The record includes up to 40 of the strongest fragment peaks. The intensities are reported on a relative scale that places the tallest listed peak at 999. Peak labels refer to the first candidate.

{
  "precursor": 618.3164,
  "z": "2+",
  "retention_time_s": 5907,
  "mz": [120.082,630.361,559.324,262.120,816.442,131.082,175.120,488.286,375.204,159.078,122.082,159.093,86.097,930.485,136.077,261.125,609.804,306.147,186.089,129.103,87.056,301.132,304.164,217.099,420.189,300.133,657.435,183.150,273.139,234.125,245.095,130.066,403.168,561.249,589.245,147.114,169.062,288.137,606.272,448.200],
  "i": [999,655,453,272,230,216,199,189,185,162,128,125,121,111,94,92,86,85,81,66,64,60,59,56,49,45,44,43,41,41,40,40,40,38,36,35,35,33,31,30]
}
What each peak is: 86.097 = immonium L/I, 87.056 = immonium N, 120.082 = immonium F, 131.082 = a2, 159.078 = b2, 159.093 = immonium W, 175.120 = y1, 234.125 = int(FN-28), 262.120 = int(FN), 273.139 = int(NW-28), 288.137 = b3-18, 301.132 = int(NW), 304.164 = y2, 306.147 = b3, 375.204 = y3, 403.168 = b4-17, 420.189 = b4, 448.200 = int(FNW), 488.286 = y4, 559.324 = y5, 589.245 = b5-17, 606.272 = b5, 609.804 = p-17^2, 630.361 = y6, 816.442 = y7, 930.485 = y8
Proposed peptide: SAFNWAALAER
Estimated confidence: 0.99
Also possible: none
Chemical formula: C56H82N16O16
Matched intensity: 85%
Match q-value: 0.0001
Species: Ixodes scapularis
Precursor neutral mass: 1234.618 Da
Stretches of unproven order: S1-A2

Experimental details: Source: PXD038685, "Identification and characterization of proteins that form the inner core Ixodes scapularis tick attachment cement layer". Species in the dataset: Ixodes scapularis and Oryctolagus cuniculus. The sample: extract: urea protein extract, trypsin digest. Proteolysis: trypsin. For these measurements the instrument was Q Exactive HF.